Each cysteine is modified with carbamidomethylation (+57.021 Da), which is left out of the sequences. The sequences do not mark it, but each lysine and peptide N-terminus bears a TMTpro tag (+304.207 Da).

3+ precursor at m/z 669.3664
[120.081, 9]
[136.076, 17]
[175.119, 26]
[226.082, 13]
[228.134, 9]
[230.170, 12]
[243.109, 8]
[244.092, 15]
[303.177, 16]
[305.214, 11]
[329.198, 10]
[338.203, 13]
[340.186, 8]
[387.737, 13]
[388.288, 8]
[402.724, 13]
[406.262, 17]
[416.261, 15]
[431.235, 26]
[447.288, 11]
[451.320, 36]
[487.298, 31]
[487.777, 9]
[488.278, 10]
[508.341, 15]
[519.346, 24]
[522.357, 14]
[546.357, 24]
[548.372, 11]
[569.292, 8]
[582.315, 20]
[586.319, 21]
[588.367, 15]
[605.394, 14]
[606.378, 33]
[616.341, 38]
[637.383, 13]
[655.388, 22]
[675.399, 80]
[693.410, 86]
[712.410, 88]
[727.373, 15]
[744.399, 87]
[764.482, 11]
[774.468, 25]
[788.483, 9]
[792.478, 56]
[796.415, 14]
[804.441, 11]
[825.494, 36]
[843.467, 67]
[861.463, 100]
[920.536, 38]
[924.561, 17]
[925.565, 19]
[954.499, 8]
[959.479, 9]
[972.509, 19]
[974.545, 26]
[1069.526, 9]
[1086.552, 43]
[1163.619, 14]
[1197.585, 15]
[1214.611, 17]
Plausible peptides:
1) TLSSVQNEVQEALQR (99%)
Modified residues: only the fixed ones
Formula: C78[13C]7H145N23[15N]2O30
Precursor mass error: +0.4 ppm
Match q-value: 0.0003
From protein: Nucleoprotein TPR (TPR, P12270)
Protein positions: 1039-1053
Measured neutral mass: 2005.077 Da
Peak labels:
175.119 y1+ +R
303.177 y2+ +Q
416.261 y3+ +L
487.298 y4+ +A
616.341 y5+ +E
744.399 y6+ +Q
843.467 y7+ +V
972.509 y8+ +E
1086.552 y9+ +N
1214.611 y10+ +Q
406.262 b1+ +T
519.346 b2+ +L
606.378 b3+ +S
693.410 b4+ +S
792.478 b5+ +V
920.536 b6+ +Q
1163.619 b8+ +NE
727.373 y6-NH3+
954.499 y8-H2O+
1069.526 y9-NH3+
1197.585 y10-NH3+
588.367 b3-H2O+
675.399 b4-H2O+
774.468 b5-H2O+
764.482 a5+
226.082 int NE-H2O
228.134 int VQ
243.109 int QN
244.092 int NE
305.214 tag ion

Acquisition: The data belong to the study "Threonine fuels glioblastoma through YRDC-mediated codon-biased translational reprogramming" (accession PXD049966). The material is from Homo sapiens. Sample conditions: strain: GSC456; material: glioblastoma stem cells; health: glioblastoma; fraction: 04. Digestion enzyme: trypsin. Fragmentation was carried out by HCD, with Orbitrap Fusion Lumos as the instrument.